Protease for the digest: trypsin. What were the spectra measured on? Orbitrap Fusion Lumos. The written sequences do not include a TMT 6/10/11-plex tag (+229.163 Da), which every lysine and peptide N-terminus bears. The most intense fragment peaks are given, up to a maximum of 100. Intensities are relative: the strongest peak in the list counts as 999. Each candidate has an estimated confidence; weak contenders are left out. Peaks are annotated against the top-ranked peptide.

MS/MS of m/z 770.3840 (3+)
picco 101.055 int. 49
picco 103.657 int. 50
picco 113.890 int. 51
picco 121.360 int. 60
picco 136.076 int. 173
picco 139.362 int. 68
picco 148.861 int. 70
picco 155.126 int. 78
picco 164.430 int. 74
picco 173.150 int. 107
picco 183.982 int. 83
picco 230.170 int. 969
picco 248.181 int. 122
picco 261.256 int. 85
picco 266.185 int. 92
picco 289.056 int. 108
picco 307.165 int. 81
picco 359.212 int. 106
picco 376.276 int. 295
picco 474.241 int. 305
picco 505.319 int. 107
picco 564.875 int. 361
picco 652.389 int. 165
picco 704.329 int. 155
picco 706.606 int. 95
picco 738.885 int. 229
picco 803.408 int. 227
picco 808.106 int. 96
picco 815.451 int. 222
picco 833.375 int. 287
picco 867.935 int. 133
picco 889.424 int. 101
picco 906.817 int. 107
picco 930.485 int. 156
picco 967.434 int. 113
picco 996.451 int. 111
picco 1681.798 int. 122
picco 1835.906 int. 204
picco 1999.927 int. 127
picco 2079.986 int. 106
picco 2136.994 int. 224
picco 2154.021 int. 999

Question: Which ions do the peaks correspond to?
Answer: y1 = 376.276, y2 = 505.319, y3 = 652.389, y4 = 815.451, y5 = 930.485, y9^2 = 738.885, y10^2 = 803.408, y11^2 = 867.935, y12 = 1835.906, b1 = 359.212, b2 = 474.241, b4 = 704.329, b5 = 833.375, b6 = 996.451, b13^2 = 967.434, imm. Y = 136.076, intact tag = 230.170

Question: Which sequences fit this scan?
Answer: EDTEEYNLRDYFEK
Estimated probability: 99%

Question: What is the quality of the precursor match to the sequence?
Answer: Calculation gives m/z 770.3828, hence an error of +1.6 ppm.

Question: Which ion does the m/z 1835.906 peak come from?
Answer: m/z 1835.906 is labelled y12, which refers to the last 12 residues (TEEYNLRDYFEK), charge 1+.

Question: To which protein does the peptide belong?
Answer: Heterogeneous nuclear ribonucleoprotein A3 (LOC119881680, A0A8C0P5A0), residues 135 to 148 (not unique: other genes encoding it, 6).